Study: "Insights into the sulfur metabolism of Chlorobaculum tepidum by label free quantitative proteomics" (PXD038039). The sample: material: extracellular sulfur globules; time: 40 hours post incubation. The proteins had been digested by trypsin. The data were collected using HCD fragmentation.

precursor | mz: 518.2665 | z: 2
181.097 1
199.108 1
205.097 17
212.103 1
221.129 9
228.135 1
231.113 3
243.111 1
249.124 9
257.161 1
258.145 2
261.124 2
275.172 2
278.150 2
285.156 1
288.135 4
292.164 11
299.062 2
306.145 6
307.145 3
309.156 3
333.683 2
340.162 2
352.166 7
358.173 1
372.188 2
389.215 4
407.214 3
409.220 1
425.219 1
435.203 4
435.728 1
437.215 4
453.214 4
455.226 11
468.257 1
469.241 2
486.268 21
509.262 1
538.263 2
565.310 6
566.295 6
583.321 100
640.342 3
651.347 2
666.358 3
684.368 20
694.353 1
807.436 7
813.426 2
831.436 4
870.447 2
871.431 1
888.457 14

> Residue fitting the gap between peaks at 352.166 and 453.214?
Observed 101.048, residue mass 101.048, matched to threonine (T).

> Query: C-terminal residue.
K = lysine.

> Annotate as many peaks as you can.
- 181.097: internal-TP-H2O
- 199.108: internal-TP
- 205.097: b2
- 212.103: internal-PN
- 221.129: internal-FT-CO
- 231.113: internal-FT-H2O
- 243.111: internal-NQ
- 249.124: internal-FT
- 257.161: y2-H2O
- 258.145: y2-NH3
- 275.172: y2
- 288.135: internal-GFT-H2O
- 292.164: y5(2+)
- 306.145: internal-GFT
- 309.156: internal-PPN
- 333.683: y6-H2O(2+)
- 340.162: internal-PNQ
- 352.166: b3
- 372.188: y3-NH3
- 389.215: y3
- 407.214: y7-H2O(2+)
- 425.219: a4
- 435.203: b4-H2O
- 435.728: y8-H2O(2+)
- 437.215: internal-PPNQ
- 453.214: b4
- 468.257: y4-H2O
- 469.241: y4-NH3
- 486.268: y4
- 509.262: parent-H2O(2+)
- 566.295: y5-NH3
- 583.321: y5
- 666.358: y6-H2O
- 684.368: y6
- 813.426: y7-H2O
- 831.436: y7
- 870.447: y8-H2O
- 871.431: y8-NH3
- 888.457: y8

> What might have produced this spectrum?
FGFTPPNQK [very high, 99%]

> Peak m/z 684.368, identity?
m/z 684.368 is due to y6, that is, the last 6 residues (TPPNQK), charge 1+.

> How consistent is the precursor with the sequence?
Theory gives m/z 518.2665; the error is then -0.1 ppm.

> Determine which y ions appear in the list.
y2, y3, y4, y5, y6, y7 and y8.